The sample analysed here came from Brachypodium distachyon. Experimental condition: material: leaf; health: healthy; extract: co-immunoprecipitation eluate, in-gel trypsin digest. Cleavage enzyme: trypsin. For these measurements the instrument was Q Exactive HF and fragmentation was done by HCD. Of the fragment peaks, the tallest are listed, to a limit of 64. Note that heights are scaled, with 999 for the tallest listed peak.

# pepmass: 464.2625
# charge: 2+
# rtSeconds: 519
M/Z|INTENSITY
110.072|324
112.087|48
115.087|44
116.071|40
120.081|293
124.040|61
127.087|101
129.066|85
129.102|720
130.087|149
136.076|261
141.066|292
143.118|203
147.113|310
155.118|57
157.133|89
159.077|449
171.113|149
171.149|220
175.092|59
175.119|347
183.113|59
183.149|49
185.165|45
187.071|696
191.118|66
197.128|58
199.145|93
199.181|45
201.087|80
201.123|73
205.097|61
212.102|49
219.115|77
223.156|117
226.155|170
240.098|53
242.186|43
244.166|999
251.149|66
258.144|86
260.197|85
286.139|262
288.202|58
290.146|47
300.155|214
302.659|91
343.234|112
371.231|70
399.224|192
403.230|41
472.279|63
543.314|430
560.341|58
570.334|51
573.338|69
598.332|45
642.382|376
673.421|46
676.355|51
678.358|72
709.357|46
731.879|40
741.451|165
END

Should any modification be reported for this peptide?
No, none to report.

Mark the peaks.
129.102: y(1)-H2O | 130.087: y(1)-NH3 | 143.118: int. VA-CO | 147.113: y(1) | 159.077: a(2) | 171.113: int. VA | 171.149: int. VV-CO | 187.071: b(2) | 197.128: int. VP | 199.145: int. VV | 201.087: int. AE | 226.155: y(2)-H2O | 244.166: y(2) | 258.144: a(3) | 286.139: b(3) | 300.155: int. VAE | 343.234: y(3) | 371.231: y(7)^2 | 399.224: int. EVVA | 472.279: y(4) | 543.314: y(5) | 642.382: y(6) | 741.451: y(7)

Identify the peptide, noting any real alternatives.
1. GEVVAEVPK (almost certain)

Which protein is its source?
SET domain-containing protein (LOC100823096, I1IQ17), residues 95 to 103.

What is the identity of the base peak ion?
m/z 244.166, ion y(2), the last 2 residues (PK), charge 1+.